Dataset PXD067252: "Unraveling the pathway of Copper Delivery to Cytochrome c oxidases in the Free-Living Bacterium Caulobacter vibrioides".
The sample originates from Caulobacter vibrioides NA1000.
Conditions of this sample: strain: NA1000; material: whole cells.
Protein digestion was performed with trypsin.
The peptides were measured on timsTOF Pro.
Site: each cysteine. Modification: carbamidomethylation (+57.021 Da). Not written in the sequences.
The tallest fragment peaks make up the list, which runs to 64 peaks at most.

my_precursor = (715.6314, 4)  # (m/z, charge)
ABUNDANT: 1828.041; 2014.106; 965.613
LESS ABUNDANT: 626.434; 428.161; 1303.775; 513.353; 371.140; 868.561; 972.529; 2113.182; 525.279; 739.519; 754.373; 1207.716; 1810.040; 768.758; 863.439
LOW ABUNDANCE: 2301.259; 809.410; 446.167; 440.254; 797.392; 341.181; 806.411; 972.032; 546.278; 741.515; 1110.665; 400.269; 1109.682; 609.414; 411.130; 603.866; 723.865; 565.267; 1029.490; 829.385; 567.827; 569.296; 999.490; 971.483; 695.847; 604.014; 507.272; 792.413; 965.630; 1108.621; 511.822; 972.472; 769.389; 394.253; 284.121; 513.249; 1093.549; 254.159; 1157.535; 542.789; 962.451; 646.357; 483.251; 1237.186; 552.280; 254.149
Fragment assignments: 371.140 -> b3-H2O; 400.269 -> y3; 428.161 -> b4-H2O; 446.167 -> b4; 511.822 -> y9++; 513.353 -> y4; 525.279 -> int PRPSS; 603.866 -> y11++; 609.414 -> y5-NH3; 626.434 -> y5; 739.519 -> y6; 829.385 -> b8-NH3; 868.561 -> y7; 965.613 -> y8; 972.032 -> y18++; 972.529 -> y18++ 13C; 1109.682 -> y10; 1303.775 -> y12; 1810.040 -> y17-H2O; 1828.041 -> y17; 2014.106 -> y19; 2113.182 -> y20; 2301.259 -> y22
Candidates: {"EMQGLSTVADPRPSSPPSGPEILIRPK": "99%"}
Elemental formula: C124H207N35O40S; Monoisotopic mass: 2858.4960 Da; Backbone bonds with an ion: 16 of 26; Order not fixed by the main ion series: E1-G4, S6-T7, P11-S15, R25-K27
Probably mixed in: EYVGHGHTVIVQSGAGLGAGYADDVYVK, 4+, precursor 716.36. Ions: 809.410 -> y7; 972.472 -> y8; 1029.490 -> y9; 1093.549 -> b10